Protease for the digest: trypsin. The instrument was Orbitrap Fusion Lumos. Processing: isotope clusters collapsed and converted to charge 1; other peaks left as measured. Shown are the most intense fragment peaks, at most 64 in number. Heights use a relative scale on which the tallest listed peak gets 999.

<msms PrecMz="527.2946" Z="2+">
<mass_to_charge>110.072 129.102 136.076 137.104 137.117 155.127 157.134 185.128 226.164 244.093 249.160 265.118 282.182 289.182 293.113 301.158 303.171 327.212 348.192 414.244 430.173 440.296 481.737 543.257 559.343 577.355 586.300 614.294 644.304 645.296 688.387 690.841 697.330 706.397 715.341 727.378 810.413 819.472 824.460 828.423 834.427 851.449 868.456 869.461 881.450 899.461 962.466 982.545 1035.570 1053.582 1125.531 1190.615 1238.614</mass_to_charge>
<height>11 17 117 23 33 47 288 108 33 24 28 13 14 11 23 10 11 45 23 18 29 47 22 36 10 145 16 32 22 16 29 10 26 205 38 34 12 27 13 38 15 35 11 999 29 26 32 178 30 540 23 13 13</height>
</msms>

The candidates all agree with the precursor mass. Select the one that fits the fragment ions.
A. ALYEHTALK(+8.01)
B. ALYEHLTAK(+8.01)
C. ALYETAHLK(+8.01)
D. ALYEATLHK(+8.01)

It's B: ALYEHLTAK(+8.01).

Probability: 0.99
Assignments:
  110.072 immonium H
  136.076 immonium Y
  137.117 y1-H2O
  155.127 y1
  157.134 a2
  185.128 b2
  226.164 y2
  265.118 int YE-CO
  289.182 y5(2+)
  293.113 int YE
  327.212 y3
  348.192 b3
  430.173 int YEH
  440.296 y4
  543.257 int LYEH
  559.343 y5-H2O
  577.355 y5
  586.300 a5
  614.294 b5
  688.387 y6-H2O
  706.397 y6
  727.378 b6
  810.413 b7-H2O
  828.423 b7
  851.449 y7-H2O
  869.461 y7
  881.450 b8-H2O
  899.461 b8
  982.545 y8
  1053.582 precursor